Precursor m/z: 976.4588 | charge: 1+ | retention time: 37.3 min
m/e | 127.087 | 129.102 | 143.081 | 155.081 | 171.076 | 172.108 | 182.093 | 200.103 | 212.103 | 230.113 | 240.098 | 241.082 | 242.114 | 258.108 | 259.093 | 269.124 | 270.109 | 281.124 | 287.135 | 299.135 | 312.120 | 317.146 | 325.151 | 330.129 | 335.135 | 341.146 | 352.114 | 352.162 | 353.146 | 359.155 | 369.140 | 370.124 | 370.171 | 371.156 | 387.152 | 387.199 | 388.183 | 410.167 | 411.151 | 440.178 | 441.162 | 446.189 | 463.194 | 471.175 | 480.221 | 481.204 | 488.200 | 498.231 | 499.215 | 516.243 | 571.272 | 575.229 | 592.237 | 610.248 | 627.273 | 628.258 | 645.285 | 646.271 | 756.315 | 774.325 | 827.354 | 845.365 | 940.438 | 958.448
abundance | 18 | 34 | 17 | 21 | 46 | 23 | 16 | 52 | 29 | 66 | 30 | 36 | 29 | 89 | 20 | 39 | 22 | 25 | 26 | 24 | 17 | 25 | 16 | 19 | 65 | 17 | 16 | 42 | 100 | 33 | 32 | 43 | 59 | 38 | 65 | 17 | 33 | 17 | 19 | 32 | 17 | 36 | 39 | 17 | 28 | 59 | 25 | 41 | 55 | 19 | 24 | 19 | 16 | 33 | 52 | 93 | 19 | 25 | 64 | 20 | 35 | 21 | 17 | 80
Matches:
* QASTQEEAL | 99%
Mods: none | Elemental formula: C39H65N11O18 | Calculated mass: 975.4509 Da | Precursor error: +0.6 ppm | Share of listed intensity explained: 47% | Bond coverage: 7 of 8 | Organism: Homo sapiens
Peak assignments:
a2	172.108
b2	200.103
b3	287.135
int. STQ-H2O	299.135
int. EEA-H2O	312.120
int. STQ	317.146
int. EEA	330.129
int. TQE-H2O	341.146
int. TQE	359.155
int. QEE-H2O	369.140
b4-H2O	370.171
b4-NH3	371.156
int. QEE	387.152
b4	388.183
int. STQE	446.189
int. TQEE	488.200
b5-H2O	498.231
b5-NH3	499.215
b5	516.243
y5-H2O	571.272
b6-H2O	627.273
b6-NH3	628.258
b6	645.285
b7-H2O	756.315
b7	774.325
b8-H2O	827.354
b8	845.365
p-H2O	958.448

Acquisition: organism=Homo sapiens. Enzyme: none (no digestion step). How were the spectra acquired? On Orbitrap Fusion Lumos, using HCD.